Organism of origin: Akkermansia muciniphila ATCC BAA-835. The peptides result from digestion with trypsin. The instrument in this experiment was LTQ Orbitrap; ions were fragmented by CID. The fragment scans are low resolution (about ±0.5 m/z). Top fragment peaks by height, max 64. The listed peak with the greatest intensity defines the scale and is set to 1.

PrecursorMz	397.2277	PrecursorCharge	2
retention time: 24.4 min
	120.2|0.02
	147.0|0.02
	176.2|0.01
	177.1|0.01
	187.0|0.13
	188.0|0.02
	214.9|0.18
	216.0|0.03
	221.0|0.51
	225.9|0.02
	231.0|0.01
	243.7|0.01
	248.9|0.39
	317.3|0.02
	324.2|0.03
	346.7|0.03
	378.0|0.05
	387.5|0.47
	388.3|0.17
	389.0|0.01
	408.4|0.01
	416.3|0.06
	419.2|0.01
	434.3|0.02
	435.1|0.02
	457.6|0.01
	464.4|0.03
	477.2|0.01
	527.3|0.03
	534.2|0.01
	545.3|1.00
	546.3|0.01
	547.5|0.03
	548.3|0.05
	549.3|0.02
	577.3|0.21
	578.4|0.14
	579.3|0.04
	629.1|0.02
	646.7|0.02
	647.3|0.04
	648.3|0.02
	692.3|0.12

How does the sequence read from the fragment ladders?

Since the precursor at m/z 397.2277 has charge 2+, its neutral mass is 792.441 Da.

Reading the y ions from the C-terminus, with water plus a proton (19.018) as the start:
y1 147.0: +128.0 = K/Q
y3 317.3: +170.3 = a mass that would fit A + V, or G + L/I
y4 416.3: +99.0 = V
y5 545.3: +129.0 = E
y6 692.3: +147.0 = F
Delta mass, final y ion to intact peptide (MH+): 101.1 = T

b series | from N-terminus | start H+ (1.007):
b2 248.9: +247.9 = a mass that would fit F + T, or M(+15.99) + T
b3 378.0: +129.1 = E
b(n) 647.3: +269.3 = a mass that would fit L/I + R
Last b -> MH+ - H2O (whole peptide): 128.1 = K/Q

These singly charged ions give only part of the sequence: TFEV{170.3}(K/Q).

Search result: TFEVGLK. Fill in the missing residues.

170.3: GL, 170.106 by calculation
Peptide mass: 792.438 Da (calculated).

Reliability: 0.99
Peak assignments: {"y1": 147.0, "a2": 221.0, "b2": 248.9, "y3": 317.3, "y6(2+)": 346.7, "b3": 378.0, "y4": 416.3, "y5-H2O": 527.3, "y5": 545.3, "y5 iso1": 546.3, "b6": 647.3, "b6 iso1": 648.3, "y6": 692.3}